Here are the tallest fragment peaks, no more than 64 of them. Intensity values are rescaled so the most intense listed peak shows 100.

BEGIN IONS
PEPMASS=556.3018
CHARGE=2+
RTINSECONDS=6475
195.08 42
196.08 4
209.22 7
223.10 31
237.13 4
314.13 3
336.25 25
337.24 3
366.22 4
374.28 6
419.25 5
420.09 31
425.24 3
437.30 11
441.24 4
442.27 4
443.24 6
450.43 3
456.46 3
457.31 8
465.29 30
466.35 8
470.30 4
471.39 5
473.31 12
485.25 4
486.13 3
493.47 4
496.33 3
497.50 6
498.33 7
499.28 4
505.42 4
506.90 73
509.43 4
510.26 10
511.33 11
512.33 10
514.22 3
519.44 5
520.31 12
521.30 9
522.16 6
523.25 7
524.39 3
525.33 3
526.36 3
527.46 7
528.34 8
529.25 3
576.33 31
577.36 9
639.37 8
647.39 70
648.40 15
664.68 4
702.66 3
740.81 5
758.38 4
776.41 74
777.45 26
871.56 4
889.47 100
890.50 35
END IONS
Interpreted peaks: 374.28: y3 +KAR, 473.31: y4 +V, 647.39: y6 +SS, 506.90: y9²⁺ +MSF, 465.29: b4, 639.37: b6 +SS, 437.30: a4, 466.35: b4 M+1, 648.40: y6 M+1
Best match: VMSFSSVKAR, probability 95%
Modified residues: none | Molecular formula: C48H82N14O14S | Mass error: +3.1 ppm | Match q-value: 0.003 | Measured neutral mass: 1110.589 Da | Specificity: one end was not made by the enzyme | Residues whose order the peaks leave open: M2-F4, K8-R10

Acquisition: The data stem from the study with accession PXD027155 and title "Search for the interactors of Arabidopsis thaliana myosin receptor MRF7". The sample analysed here came from Arabidopsis thaliana. The sample: strain: Col-0; material: whole seedlings; genotype: wild type; treatment: GFP-Trap pull-down; time: 2 weeks; medium: half-strength MS agar; extract: GFP-Trap co-immunoprecipitate, in-gel trypsin digest. The protease here was trypsin. The instrument was LTQ Orbitrap Velos, and the fragmentation method was CID. Fragments were measured at unit resolution, so match them within 0.5 m/z.